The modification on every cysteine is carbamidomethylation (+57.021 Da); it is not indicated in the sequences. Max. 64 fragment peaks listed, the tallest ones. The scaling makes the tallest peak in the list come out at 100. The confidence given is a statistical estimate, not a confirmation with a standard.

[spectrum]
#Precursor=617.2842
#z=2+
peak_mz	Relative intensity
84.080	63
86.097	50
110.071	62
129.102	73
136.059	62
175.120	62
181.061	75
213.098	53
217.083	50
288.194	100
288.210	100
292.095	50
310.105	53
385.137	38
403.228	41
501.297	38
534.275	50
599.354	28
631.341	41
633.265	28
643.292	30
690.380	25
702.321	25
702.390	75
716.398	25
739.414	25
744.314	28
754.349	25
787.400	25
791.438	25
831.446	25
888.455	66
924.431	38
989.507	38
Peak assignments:
y2 288.210
y6 702.390
y8 888.455
y1 175.120
Imm-L/I 86.097
a2 217.083
y3 403.228
y5 631.341
b4-18 385.137
y9 989.507
y7 831.446
Likeliest peptide: DETGEAIDDLR
Match probability: 0.99
Elemental formula: C49H80N14O23
Theoretical neutral mass: 1232.5521 Da
Precursor error: +1.4 ppm
Share of listed intensity explained: 37%
Cleavages seen: 8 of 10
Neutral mass: 1232.554 Da
Order not fixed by the main ion series: D1-E2, I7-D8

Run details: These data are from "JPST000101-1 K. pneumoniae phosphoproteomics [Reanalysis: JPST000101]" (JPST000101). Sampled organism(s): Klebsiella pneumoniae. Phosphoproteomics of bacteria using a phosphopeptide enrichment protocol designed to identify over 1000 phosphopeptides from a single bacterial sample, used to define serine/threonine phosphorylation motifs. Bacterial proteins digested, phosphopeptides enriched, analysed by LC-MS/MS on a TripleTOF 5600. Experimental condition: extract: phosphopeptide enrichment. Enzyme used for proteolysis: trypsin. Instrument for these spectra: TripleTOF 5600.